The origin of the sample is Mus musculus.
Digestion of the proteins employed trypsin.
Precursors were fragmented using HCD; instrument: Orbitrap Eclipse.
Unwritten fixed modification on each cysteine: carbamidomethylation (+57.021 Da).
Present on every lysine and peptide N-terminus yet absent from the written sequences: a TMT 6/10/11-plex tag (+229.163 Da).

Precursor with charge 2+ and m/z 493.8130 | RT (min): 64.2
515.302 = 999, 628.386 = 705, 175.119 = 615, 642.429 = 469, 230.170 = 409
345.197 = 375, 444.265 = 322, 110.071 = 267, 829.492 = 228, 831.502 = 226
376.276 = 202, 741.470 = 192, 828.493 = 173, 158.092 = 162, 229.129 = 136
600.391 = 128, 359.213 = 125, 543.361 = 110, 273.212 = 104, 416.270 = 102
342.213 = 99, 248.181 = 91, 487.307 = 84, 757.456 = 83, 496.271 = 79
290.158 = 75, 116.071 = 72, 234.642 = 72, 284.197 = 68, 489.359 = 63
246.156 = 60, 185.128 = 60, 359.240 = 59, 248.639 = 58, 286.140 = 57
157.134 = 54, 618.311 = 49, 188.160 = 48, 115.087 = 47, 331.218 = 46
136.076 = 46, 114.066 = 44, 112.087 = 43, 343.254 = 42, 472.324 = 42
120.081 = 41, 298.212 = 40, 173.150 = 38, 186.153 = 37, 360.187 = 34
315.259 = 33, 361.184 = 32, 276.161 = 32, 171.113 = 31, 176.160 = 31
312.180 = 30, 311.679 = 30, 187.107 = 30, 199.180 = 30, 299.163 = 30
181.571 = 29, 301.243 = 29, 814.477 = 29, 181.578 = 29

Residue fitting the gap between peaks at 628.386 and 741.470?
The gap comes to 113.084. The residue that fits is leucine or isoleucine (L/I), residue mass 113.084.

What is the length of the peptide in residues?
The peptide has 7 residues.

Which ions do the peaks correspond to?
y1 +R = 175.119, y2 +A = 246.156, y3 +L = 359.240, y4 +I = 472.324, y5 +A = 543.361, y6 +V = 642.429, b1 +D = 345.197, b2 +V = 444.265, b3 +A = 515.302, b4 +I = 628.386, b5 +L = 741.470, y1-NH3 = 158.092, y2-NH3 = 229.129, y3-NH3 = 342.213, a2 = 416.270, a3 = 487.307, a4 = 600.391, internal AI-CO = 157.134, internal VA = 171.113, internal AI = 185.128, internal VAI = 284.197, internal AIL = 298.212, imm. R-NH3 = 112.087, whole tag = 230.170

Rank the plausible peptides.
#1 DVAILAR: very high

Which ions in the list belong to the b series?
b1, b2, b3, b4 and b5.

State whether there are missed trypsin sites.
It has none.

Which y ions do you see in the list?
y1, y2, y3, y4, y5 and y6.

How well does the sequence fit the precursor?
Calculated m/z 493.8134 implies an error of -0.9 ppm.